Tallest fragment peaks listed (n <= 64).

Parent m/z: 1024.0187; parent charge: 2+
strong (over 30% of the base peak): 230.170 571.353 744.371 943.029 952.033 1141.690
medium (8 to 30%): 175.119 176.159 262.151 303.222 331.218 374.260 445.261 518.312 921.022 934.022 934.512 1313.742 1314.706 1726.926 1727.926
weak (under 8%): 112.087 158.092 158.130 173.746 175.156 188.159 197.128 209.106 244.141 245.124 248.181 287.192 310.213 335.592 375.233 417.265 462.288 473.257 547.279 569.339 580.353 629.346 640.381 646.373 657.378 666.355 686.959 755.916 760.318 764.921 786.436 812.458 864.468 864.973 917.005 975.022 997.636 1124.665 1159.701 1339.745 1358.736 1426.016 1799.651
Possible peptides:
#1 (+229.16)-TNT(+79.97)M(+15.99)N(+0.98)GSK(+229.16)SPVISR (0.35)
#2 (+229.16)-TNTM(+15.99)NGSK(+229.16)S(+79.97)PVISR at M+1 (0.35)
Explained peaks under the best match:
175.119,y1+
262.151,y2+
375.233,y3+
571.353,y5+
1159.701,y9+
580.353,y9++
331.218,b1+
445.261,b2+
158.092,y1-NH3+
244.141,y2-H2O+
245.124,y2-NH3+
640.381,y6-H2O+
997.636,y7-H2O+
1141.690,y9-H2O+
303.222,a1+
417.265,a2+
975.022,p-H3PO4++
310.213,internal PVI
112.087,immonium R-NH3
230.170,tag ion

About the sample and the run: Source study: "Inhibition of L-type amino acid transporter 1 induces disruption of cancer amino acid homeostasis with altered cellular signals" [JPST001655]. The sample was taken from Homo sapiens. Sample conditions: material: biliary tract cancer cells; strain: KKU-213; time: 30 min; extract: Fe(III)-IMAC phosphopeptide enrichment. Digestion was done with trypsin. Run on Q Exactive.